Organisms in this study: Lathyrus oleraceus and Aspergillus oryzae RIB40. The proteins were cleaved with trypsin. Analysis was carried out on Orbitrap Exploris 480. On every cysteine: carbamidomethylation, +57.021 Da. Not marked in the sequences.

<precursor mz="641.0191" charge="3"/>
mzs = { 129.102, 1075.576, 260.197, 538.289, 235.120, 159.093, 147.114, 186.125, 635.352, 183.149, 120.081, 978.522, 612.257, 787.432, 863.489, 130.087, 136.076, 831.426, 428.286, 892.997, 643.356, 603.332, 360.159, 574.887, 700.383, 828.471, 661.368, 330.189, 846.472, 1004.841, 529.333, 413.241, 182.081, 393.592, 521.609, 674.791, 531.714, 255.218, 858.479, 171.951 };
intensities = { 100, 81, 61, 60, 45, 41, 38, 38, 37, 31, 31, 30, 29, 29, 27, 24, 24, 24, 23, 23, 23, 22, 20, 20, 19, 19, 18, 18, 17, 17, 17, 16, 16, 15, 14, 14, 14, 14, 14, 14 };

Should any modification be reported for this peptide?
Modifications to report: none.

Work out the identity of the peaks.
y1 +K (147.114) | y2 +L (260.197) | y5 +LDD (603.332) | y7 +FI (863.489) | y8 +D (978.522) | y9 +P (1075.576) | y9^2+ (538.289) | y14^2+ (787.432) | b2 +HP (235.120) | b6 (661.368) | b8 +GK (846.472) | b15^2+ (831.426) | y1-H2O (129.102) | y1-NH3 (130.087) | b3-H2O (330.189) | b6-H2O (643.356) | b7-H2O (700.383) | b8-H2O (828.471) | p-NH3^3+ (635.352) | int GK (186.125) | int PDF (360.159) | imm(F) (120.081)

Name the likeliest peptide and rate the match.
- HPLEALGKPDFILDDLK - near certain

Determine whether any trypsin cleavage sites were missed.
Missed sites: 0.

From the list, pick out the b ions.
b2, b6, b8 and b15.

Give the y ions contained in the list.
y1, y2, y5, y7, y8, y9 and y14.

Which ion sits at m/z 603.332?
The peak at m/z 603.332 is assigned to y5, which represents the last 5 residues (LDDLK), charge 1+.